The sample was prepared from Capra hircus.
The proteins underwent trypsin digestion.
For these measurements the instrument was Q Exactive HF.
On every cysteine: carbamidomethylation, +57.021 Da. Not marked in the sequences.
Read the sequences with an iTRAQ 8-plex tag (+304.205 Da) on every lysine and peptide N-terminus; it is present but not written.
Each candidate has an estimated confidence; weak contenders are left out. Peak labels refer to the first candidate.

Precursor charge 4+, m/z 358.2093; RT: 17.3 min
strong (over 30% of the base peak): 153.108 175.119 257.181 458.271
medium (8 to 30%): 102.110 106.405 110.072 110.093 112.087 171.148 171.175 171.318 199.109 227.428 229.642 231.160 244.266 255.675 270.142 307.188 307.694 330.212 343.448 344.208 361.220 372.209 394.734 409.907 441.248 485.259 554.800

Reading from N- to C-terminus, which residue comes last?
R, that is, arginine.

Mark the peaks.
{"175.119": "y1", "458.271": "y4", "372.209": "y6(2+)", "485.259": "y8(2+)", "112.087": "immonium R-NH3", "231.160": "b1(2+)", "344.208": "b3(2+)", "361.220": "y3", "441.248": "y4-NH3", "229.642": "y4(2+)", "307.694": "y5(2+)"}

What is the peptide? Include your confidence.
RPEERPSVR, probability 99%

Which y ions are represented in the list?
y1, y3, y4, y5, y6 and y8.